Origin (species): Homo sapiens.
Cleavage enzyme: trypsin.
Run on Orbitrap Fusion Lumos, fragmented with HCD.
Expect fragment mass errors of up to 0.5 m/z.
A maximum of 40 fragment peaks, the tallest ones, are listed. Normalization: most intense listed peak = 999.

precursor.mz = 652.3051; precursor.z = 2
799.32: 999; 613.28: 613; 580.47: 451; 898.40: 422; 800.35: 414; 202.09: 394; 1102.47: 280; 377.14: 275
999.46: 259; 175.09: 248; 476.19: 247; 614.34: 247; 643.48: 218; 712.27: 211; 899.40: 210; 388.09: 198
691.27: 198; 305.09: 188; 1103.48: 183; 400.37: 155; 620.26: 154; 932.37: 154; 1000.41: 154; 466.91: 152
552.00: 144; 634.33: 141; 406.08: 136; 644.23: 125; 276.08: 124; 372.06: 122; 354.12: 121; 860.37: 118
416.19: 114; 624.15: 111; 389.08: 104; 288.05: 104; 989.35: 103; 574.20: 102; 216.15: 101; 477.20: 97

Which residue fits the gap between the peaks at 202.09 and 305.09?
The spacing comes out at 103.00. That corresponds to cysteine (C), residue mass 103.01.

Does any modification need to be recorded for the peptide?
The answer is no.

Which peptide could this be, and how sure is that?
SNCTVSVHVSDR, probability 99%

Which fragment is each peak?
799.32,y(7)
613.28,y(5)
898.40,y(8)
800.35,y(7) iso1
202.09,b(2)
1102.47,y(10)
377.14,y(3)
999.46,y(9)
175.09,y(1)
476.19,y(4)
614.34,y(5) iso1
643.48,prec-H2O(2+)
712.27,y(6)
899.40,y(8) iso1
388.09,b(4)-H2O
691.27,b(7)
305.09,b(3)
1103.48,y(10) iso1
400.37,y(7)(2+)
1000.41,y(9) iso1
552.00,y(10)(2+)
406.08,b(4)
288.05,b(3)-NH3
574.20,b(6)-H2O

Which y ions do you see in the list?
y1, y3, y4, y5, y6, y7, y8, y9 and y10.